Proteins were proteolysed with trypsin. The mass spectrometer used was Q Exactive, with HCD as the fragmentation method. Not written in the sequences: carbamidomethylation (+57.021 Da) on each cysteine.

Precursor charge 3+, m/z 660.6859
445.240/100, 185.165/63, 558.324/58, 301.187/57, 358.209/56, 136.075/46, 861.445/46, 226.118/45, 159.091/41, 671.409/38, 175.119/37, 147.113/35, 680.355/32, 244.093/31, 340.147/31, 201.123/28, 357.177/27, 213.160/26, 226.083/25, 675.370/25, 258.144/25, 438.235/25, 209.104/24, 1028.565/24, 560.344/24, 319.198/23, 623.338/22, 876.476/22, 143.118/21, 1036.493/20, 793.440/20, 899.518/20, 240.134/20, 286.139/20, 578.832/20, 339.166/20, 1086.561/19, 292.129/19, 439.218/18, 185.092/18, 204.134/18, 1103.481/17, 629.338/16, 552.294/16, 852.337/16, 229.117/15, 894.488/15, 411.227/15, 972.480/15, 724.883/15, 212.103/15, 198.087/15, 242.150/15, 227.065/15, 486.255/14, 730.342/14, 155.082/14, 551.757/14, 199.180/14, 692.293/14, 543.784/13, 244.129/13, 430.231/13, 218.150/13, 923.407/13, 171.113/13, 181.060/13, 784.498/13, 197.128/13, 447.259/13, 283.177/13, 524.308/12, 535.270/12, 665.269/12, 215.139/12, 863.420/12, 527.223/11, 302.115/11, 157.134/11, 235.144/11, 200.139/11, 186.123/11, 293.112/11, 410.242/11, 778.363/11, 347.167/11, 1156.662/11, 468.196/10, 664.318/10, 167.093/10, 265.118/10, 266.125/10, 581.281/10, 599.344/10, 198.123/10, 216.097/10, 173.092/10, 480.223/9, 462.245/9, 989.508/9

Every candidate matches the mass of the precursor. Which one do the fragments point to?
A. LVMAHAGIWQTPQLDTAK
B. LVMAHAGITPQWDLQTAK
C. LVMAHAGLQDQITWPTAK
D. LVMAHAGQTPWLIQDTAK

B, peptide LVMAHAGITPQWDLQTAK.

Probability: 99%
Peaks accounted for: 185.17 is a2; 301.19 is y3-18; 861.45 is y7; 159.09 is imm(W); 147.11 is y1; 680.36 is b7; 340.15 is internal MAH; 201.12 is y2-17; 357.18 is internal DLQ; 213.16 is b2; 675.37 is y6; 560.34 is y5; 319.20 is y3; 623.34 is b6; 876.48 is b9-18; 793.44 is b8; 1086.56 is y9; 552.29 is b5; 894.49 is b9; 972.48 is y8-17; 242.15 is internal AGI; 486.26 is y8-18^2+; 543.78 is y9^2+; 430.23 is y4-17; 218.15 is y2; 447.26 is y4; 535.27 is y9-17^2+; 527.22 is internal PQWD; 200.14 is y2-18; 266.13 is internal HAG; 989.51 is y8